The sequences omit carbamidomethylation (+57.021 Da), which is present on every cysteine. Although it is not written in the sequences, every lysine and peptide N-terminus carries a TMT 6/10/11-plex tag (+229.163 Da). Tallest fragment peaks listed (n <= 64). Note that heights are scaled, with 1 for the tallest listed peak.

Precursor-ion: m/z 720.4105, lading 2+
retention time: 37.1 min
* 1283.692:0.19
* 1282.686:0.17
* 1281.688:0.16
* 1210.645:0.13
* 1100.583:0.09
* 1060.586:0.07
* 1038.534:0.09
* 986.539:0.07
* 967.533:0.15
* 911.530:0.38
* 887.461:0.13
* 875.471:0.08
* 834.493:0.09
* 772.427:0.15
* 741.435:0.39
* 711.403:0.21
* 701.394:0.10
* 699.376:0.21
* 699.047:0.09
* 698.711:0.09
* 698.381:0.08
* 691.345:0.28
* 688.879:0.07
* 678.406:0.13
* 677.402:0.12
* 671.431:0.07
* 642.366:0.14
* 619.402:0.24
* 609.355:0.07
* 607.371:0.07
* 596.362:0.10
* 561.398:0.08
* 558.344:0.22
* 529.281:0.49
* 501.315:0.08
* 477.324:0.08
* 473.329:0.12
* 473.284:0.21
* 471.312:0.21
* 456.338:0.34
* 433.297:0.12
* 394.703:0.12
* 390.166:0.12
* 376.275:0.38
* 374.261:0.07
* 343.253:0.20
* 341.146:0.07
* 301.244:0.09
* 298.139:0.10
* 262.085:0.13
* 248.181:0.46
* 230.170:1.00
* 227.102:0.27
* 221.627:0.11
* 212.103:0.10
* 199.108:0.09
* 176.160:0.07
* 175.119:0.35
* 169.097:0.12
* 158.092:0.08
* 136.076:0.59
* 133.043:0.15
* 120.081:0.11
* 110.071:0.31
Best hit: PSDLVPELQGR
Estimated confidence: 98%
Runners-up: none found
PTMs: only the fixed ones | Formula: C60[13C]4H107N16[15N]O20 | Error: +5.7 ppm | Share of listed intensity explained: 32% | Backbone bonds with an ion: 5 of 10 | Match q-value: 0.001 | Neutral mass: 1438.806 Da
Identified fragments:
y1-NH3: 158.092
y1: 175.119
tag ion: 230.170
y4: 473.284
b3: 529.281
b4: 642.366
y6: 699.376
precursor-H2O++: 711.403
b5: 741.435
y8: 911.530
b7: 967.533

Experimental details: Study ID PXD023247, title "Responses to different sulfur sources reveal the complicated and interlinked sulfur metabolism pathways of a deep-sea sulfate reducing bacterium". The sample derives from Oceanidesulfovibrio marinus. Sample details: run type: fraction series; strain: CS1; material: cells. Digestion was done with trypsin. Measured on Q Exactive Plus (HCD).